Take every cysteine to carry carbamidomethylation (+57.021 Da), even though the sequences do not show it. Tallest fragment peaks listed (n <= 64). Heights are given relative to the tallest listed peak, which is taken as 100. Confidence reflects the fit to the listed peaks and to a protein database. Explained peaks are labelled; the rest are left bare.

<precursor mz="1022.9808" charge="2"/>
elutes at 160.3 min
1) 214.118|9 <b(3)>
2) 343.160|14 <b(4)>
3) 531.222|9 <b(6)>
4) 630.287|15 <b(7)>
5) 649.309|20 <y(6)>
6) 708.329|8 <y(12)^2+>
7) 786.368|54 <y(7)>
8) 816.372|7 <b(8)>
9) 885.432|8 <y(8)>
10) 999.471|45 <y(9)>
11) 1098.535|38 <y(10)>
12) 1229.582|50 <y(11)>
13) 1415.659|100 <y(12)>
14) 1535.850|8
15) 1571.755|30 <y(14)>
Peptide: AAAEMGVWMVNVHCSGGLR, secure
Modified residues: only the fixed ones | Formula: C86H137N27O25S3 | Calculated mass: 2043.9441 Da | Intensity explained: 98% | Backbone bonds with an ion: 11 of 18 | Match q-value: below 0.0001 | Precursor neutral mass: 2043.947 Da

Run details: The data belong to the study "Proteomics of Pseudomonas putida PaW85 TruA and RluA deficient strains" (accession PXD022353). Derived from Pseudomonas putida KT2440. Sample details: strain: PaW85 (KT2440 isogenic); material: whole cells; genotype: wild type; medium: M9 glucose + casamino acids; time: mid-log phase. The digest was prepared with trypsin. Acquisition was done on LTQ Orbitrap XL.